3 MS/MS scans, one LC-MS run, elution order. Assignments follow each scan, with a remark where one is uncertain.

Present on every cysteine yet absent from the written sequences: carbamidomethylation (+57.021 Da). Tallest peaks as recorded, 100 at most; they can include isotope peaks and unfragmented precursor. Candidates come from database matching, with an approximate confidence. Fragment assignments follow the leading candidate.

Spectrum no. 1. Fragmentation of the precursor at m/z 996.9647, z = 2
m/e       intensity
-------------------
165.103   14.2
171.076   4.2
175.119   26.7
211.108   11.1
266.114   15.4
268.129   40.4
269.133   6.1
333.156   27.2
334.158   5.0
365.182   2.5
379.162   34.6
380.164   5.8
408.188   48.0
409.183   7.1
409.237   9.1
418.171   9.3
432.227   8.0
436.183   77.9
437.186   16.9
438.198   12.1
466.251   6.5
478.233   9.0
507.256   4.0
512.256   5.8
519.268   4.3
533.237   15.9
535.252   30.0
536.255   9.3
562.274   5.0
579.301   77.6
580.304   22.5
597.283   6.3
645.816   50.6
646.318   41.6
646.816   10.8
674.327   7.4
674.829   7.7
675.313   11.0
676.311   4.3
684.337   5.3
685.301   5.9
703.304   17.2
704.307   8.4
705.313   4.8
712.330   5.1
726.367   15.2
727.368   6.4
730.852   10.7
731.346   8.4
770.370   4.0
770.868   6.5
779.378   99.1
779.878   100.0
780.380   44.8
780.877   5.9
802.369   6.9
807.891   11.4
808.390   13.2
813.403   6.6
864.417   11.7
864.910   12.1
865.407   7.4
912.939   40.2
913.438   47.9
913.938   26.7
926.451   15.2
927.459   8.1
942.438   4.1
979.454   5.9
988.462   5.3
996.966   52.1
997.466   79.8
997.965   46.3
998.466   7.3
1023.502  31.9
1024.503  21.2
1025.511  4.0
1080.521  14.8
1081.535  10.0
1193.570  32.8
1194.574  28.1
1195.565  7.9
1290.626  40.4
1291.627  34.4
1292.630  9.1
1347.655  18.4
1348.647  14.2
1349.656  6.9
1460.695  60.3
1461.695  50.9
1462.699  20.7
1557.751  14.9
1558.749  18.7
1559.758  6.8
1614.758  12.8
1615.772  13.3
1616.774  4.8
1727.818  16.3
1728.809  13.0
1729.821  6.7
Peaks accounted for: none
Top hit: not identified

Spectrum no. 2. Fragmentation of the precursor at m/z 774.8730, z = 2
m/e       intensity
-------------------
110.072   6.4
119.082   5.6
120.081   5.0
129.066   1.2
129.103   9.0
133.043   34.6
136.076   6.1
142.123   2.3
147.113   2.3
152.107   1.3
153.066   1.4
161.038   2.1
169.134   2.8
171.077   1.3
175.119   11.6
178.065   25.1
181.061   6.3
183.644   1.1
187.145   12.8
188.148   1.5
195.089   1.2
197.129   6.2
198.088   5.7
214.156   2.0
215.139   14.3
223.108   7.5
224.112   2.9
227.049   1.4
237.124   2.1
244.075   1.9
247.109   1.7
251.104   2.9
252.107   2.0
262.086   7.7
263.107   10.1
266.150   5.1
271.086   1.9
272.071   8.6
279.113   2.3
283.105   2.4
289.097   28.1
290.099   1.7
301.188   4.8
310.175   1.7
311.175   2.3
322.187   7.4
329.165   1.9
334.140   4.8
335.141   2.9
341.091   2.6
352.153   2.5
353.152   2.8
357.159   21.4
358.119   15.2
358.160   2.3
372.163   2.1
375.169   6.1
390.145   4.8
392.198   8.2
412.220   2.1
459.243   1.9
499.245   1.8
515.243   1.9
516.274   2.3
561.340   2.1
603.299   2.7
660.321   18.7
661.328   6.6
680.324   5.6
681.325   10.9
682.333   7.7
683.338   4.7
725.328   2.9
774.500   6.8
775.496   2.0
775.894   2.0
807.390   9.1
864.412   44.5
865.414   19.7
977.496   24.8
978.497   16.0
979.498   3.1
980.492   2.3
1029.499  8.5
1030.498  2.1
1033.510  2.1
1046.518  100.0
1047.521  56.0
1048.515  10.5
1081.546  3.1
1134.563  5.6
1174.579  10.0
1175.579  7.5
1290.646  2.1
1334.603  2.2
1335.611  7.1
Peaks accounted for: none
Top hit: unidentified

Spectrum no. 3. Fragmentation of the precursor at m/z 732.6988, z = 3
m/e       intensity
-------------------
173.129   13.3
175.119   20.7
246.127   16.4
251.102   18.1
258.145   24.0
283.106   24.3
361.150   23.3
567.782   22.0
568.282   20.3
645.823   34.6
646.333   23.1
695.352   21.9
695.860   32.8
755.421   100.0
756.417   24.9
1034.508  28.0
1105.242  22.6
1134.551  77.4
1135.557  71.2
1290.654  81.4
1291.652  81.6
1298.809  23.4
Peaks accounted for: none
Top hit: unassigned

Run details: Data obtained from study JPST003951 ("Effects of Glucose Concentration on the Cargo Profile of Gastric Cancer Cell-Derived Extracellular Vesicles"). The sample comes from Mus musculus. The study asks how glucose availability shapes the cargo of extracellular vesicles released by gastric cancer cells. GAN-KP mouse gastric cancer cells were cultured in normal glucose, high glucose or long-term high glucose (a model of chronic diabetes), and EVs from the conditioned media were profiled by proteomics and transcriptomics. Recorded for this sample: strain: GAN-KP gastric cancer cells; material: extracellular vesicles from conditioned medium. The sample was digested using trypsin. Instrument used: Q Exactive.